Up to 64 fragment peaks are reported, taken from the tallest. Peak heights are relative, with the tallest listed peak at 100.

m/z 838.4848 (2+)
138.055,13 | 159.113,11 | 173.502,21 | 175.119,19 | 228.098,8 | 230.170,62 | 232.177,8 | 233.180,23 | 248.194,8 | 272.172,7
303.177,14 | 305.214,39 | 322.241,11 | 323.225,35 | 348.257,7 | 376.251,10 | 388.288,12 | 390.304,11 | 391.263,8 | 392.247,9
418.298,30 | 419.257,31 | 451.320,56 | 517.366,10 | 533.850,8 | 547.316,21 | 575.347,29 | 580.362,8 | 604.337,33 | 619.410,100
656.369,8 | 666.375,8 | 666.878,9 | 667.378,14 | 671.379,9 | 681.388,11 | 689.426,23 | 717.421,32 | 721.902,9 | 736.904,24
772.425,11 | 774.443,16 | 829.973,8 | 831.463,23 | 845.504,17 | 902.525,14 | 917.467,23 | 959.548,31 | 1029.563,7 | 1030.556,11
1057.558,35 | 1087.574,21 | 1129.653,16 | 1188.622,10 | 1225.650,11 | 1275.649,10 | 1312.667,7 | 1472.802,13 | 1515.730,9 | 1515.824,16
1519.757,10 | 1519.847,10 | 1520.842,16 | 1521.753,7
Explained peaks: 451.320 (y1) | 619.410 (y3) | 845.504 (y5) | 902.525 (y6) | 959.548 (y7) | 1129.653 (y9) | 419.257 (b1) | 547.316 (b2) | 604.337 (b3) | 717.421 (b4) | 774.443 (b5) | 831.463 (b6) | 1057.558 (b8) | 1225.650 (b10) | 391.263 (a1) | 689.426 (a4) | 1029.563 (a8) | 829.973 (p-NH3++) | 305.214 (tag ion)
Best hit: (+304.21)-NQGLGGPEPAK(+304.21)
Est. probability: 99%
PTMs: a TMTpro tag on the N-terminus and a TMTpro tag on K11
Molecular formula: C61[13C]14H124N16[15N]4O22
Precursor error: +0.0 ppm
Matched intensity: 45%
Bonds covered: 8 of 10
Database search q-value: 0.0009
Protein: Microtubule-associated protein 6 (Map6, Q63560)
Location: 813-823
Taxon: Rattus norvegicus
Neutral mass: 1674.955 Da

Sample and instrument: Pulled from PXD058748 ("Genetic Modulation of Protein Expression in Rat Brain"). The sample is from Rattus norvegicus. The proteins underwent trypsin digestion. Fragmentation by HCD; spectra measured on Orbitrap Fusion.